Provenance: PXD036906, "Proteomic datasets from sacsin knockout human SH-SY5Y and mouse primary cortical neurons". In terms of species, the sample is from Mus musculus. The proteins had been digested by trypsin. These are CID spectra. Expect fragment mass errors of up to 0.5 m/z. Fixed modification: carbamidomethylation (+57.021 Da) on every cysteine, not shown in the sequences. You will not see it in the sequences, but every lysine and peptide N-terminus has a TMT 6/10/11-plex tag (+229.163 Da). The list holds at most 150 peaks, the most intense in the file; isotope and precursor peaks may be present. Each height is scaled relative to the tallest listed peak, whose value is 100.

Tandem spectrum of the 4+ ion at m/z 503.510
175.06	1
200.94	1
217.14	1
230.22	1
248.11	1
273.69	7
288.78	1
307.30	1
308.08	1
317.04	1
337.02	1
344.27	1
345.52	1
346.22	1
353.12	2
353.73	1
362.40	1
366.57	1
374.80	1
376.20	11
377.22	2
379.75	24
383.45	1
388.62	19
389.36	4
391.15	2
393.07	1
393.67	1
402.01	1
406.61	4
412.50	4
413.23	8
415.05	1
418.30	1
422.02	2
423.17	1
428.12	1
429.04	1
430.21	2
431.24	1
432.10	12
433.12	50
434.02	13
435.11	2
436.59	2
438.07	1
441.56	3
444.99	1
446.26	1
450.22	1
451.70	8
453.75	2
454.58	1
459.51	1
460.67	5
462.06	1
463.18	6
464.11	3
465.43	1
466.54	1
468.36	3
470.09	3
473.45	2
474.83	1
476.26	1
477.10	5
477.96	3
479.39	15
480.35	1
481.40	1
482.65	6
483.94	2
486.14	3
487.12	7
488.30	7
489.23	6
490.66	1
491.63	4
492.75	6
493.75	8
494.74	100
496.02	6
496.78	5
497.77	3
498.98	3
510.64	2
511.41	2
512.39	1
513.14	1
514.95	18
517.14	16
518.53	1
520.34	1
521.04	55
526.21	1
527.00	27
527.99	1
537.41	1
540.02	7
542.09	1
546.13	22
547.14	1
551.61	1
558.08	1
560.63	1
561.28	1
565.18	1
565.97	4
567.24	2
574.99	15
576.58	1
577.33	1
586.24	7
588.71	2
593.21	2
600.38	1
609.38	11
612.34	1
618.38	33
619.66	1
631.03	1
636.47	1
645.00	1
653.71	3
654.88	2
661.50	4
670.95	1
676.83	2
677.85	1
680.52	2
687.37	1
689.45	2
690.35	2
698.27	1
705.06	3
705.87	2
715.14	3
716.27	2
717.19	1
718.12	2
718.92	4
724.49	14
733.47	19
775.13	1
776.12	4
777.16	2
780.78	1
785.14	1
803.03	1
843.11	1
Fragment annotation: y1 376.20, y2 433.12, y10^2 574.99, y11^2 618.38, y12^2 653.71, b4 705.06, b5^2 388.62, b6^2 432.10, b13^2 733.47, b13-18^2 724.49, y3 or y9^2 546.13, y1 M+1 377.22, y2 M+1 434.02, b4 M+1 705.87
Likeliest peptide: VDCTASGAENSGSLGK [0.99]
PTMs: only the fixed ones | Matched intensity: 29% | Bond coverage: 6 of 15 | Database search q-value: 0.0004 | From protein: G protein-regulated inducer of neurite outgrowth 1 (Gprin1, Q3UNH4) | Neutral mass: 2010.011 Da